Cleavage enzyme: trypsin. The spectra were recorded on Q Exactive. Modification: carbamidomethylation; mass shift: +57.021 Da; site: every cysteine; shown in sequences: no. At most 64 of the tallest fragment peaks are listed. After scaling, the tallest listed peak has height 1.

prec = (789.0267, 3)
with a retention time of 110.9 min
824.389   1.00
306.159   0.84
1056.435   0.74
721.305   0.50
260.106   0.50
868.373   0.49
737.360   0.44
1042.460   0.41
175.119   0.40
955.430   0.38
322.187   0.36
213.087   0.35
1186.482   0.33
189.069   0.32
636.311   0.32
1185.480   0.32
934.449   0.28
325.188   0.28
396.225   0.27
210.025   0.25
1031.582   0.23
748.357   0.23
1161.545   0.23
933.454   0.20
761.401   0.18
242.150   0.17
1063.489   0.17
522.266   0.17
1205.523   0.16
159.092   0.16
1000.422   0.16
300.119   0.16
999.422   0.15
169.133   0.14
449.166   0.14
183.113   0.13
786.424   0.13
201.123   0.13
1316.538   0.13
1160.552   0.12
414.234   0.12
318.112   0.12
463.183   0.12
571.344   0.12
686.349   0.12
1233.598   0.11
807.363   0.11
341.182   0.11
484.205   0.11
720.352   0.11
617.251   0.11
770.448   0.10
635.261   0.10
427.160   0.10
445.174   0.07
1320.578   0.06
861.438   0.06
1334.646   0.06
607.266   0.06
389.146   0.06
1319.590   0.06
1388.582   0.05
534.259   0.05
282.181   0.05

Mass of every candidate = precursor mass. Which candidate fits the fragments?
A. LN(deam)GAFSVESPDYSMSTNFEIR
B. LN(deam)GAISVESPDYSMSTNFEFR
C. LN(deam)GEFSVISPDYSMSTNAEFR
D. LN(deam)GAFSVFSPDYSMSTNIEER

Option C. Looking at matched b and y ions, we get 1 for A, 2 for B, 12 for C and 2 for D.

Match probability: 0.95
Interpreted peaks: 824.389 y7+, 737.360 y6+, 1042.460 y9+, 175.119 y1+, 955.430 y8+, 322.187 y2+, 636.311 y5+, 748.357 b7+, 522.266 y4+, 1205.523 y10+, 300.119 internal SPD, 449.166 internal N(deam)GEF, 201.123 a2+, 1160.552 b11+, 463.183 internal SPDY, 807.363 y7-NH3+, 861.438 b8+